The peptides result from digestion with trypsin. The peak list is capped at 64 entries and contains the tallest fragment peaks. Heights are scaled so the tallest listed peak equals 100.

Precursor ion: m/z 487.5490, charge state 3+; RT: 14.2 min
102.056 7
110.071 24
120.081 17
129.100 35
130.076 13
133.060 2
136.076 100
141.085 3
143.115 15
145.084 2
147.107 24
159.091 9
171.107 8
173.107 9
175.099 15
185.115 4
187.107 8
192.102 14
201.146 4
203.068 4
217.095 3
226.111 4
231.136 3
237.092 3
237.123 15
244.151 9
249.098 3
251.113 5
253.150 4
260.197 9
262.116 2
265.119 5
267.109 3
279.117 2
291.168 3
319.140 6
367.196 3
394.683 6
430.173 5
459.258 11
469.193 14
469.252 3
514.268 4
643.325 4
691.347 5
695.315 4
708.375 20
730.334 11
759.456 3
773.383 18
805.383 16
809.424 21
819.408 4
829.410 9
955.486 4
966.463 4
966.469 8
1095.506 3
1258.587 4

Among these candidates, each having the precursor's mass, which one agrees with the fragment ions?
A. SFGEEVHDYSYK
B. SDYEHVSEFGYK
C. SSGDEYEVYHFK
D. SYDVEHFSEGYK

B, sequence SDYEHVSEFGYK.

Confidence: very high, 99%
Marked peaks:
136.076 → immonium Y
110.071 → immonium H
120.081 → immonium F
730.334 → y6
829.410 → y7
966.469 → y8
102.056 → immonium E
430.173 → int YEH
203.068 → b2
514.268 → y4
1258.587 → y10
1095.506 → y9
367.196 → y3